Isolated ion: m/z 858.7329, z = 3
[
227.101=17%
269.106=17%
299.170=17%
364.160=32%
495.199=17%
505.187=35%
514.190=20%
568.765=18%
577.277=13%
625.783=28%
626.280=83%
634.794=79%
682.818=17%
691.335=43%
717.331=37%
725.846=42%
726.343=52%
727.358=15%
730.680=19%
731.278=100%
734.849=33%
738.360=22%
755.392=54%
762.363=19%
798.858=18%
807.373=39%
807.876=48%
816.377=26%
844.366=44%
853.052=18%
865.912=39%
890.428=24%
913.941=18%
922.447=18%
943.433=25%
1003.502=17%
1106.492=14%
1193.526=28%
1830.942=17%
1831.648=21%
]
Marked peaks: 505.187 [y4] | 731.278 [y6] | 844.366 [y7] | 943.433 [y8] | 1106.492 [y9] | 1193.526 [y10] | 299.170 [b3] | 755.392 [b6] | 577.277 [b9++] | 634.794 [b10++] | 691.335 [b11++] | 734.849 [b12++] | 816.377 [b13++] | 865.912 [b14++] | 922.447 [b15++] | 738.360 [b6-NH3] | 568.765 [b9-NH3++] | 625.783 [b10-H2O++] | 626.280 [b10-NH3++] | 682.818 [b11-NH3++] | 725.846 [b12-H2O++] | 726.343 [b12-NH3++] | 807.373 [b13-H2O++] | 913.941 [b15-NH3++] | 853.052 [prec-NH3+++] | 227.101 [int(PE)] | 269.106 [int(HM)] | 364.160 [int(PEH)] | 495.199 [int(PEHM)] | 514.190 [int(PWDD)] | 807.876 [b13-H2O++ 13C]
Candidate: QGLYRHPWDDISYVLPEHMSM, 0.99
Mods: none
Calculated mass: 2573.1831 Da
Matched intensity: 85%
Backbone bonds with an ion: 10 of 20
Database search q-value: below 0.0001
Neutral mass: 2573.177 Da
Order taken from the database: Q1-L3, Y4-H6, P7-D9, P16-E17, H18-M21

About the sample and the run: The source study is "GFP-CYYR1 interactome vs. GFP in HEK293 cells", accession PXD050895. Taxon: Homo sapiens. Sample details: strain: HEK293; material: cell lysate; extract: GFP-Trap affinity pull-down. The digest was prepared with trypsin. Mass spectrometer: Q Exactive HF-X. Fragmentation method: HCD.